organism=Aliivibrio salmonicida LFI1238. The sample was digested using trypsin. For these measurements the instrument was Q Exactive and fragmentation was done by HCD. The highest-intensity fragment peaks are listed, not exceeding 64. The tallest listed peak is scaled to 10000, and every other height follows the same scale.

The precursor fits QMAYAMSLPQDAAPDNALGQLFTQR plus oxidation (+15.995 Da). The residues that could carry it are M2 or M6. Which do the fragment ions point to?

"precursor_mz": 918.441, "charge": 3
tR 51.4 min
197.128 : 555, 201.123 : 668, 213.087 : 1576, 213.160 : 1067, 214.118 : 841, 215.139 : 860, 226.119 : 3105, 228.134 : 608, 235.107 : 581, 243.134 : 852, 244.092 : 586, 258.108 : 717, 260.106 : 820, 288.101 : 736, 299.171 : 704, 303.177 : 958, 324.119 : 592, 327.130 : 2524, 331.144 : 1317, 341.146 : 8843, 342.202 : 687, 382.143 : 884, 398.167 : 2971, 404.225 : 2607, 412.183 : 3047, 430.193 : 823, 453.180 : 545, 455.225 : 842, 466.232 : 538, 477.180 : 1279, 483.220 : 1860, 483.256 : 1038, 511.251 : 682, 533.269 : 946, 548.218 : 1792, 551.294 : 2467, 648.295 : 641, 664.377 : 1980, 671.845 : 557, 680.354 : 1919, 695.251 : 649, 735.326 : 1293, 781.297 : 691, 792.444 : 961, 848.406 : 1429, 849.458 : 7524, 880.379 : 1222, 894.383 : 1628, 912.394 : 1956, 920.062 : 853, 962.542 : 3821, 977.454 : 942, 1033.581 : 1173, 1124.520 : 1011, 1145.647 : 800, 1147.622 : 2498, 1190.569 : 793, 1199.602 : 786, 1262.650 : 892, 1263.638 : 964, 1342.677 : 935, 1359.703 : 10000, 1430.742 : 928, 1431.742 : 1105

Putting the modification on M6 matches b2 at 260.106 and b3 at 331.144; putting it on M2 does not. The site is M6, and the peptide is written QMAYAM(ox)SLPQDAAPDNALGQLFTQR.

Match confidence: 0.99
Ion assignments:
- 303.177: y2
- 404.225: y3
- 551.294: y4
- 664.377: y5
- 792.444: y6
- 849.458: y7
- 962.542: y8
- 1033.581: y9
- 1147.622: y10
- 1262.650: y11
- 1359.703: y12
- 680.354: y12++
- 1430.742: y13
- 260.106: b2
- 331.144: b3
- 912.394: b8
- 1342.677: y12-NH3
- 671.845: y12-NH3++
- 477.180: b4-NH3
- 548.218: b5-NH3
- 695.251: b6-NH3
- 781.297: b7-H2O
- 894.383: b8-H2O
- 201.123: internal SL
- 213.087: internal PD
- 226.119: internal PQ
- 235.107: internal AY
- 244.092: internal QD
- 258.108: internal DAA
- 299.171: internal NAL
- 327.130: internal PDN
- 341.146: internal PQD
- 382.143: internal YAM(ox)
- 398.167: internal APDN
- 412.183: internal PQDA
- 453.180: internal AYAM(ox)
- 483.220: internal PQDAA
- 511.251: internal PDNAL
- 1431.742: y13 isotope